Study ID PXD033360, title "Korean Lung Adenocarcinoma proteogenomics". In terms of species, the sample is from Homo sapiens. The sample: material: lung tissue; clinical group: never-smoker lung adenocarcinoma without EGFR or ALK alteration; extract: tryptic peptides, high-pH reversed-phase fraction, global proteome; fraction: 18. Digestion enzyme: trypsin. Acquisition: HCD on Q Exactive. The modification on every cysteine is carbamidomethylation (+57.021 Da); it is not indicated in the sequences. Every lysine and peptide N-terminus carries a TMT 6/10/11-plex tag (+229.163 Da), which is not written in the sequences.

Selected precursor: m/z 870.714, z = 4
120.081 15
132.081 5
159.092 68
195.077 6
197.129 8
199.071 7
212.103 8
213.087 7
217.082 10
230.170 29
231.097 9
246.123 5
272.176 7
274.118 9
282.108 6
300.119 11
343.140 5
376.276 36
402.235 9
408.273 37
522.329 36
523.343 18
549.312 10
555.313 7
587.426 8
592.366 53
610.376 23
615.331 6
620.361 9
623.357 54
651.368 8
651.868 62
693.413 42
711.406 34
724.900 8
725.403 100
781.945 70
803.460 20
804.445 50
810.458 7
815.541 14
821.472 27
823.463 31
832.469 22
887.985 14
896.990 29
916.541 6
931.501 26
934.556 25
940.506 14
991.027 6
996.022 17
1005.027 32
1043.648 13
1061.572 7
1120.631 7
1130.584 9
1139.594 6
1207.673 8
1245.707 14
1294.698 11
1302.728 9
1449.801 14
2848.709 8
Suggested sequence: KIDLDSDGFLTESELSSWIQM[+15.9949]SFK - very high
PTMs: oxidation on M21 | Calculated monoisotopic mass: 3478.8150 Da | Bonds covered: 15 of 23 | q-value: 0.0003
Peak identities: 725.403 (b(9)++), 781.945 (b(10)++), 159.092 (imm W), 651.868 (b(8)++), 623.357 (b(7)++), 592.366 (y(3)-H2O), 693.413 (y(4)-CH4SO), 408.273 (b(3)++), 522.329 (b(5)++), 376.276 (y(1)), 1005.027 (b(14)++), 823.463 (b(11)-H2O++), 896.990 (b(12)++), 230.170 (intact tag), 821.472 (y(5)-CH4SO), 931.501 (b(13)-H2O++), 934.556 (y(6)-CH4SO), 610.376 (y(3)), 832.469 (b(11)++), 523.343 (y(2)), 996.022 (b(14)-H2O++), 120.081 (imm F), 1245.707 (b(7)), 887.985 (b(12)-H2O++), 815.541 (b(3)), 1449.801 (b(9)), 940.506 (b(13)++), 1043.648 (b(5)), 1294.698 (y(9)-CH4SO), 217.082 (int. ES), 1302.728 (b(8)), 274.118 (int. SW), 231.097 (int. TE), 587.426 (b(1)), 1207.673 (y(8)-CH4SO), 1061.572 (b(15)++), 1120.631 (y(7)-CH4SO), 199.071 (int. ES-H2O), 213.087 (int. TE-H2O), 1139.594 (b(17)-H2O++), 246.123 (int. SW-CO)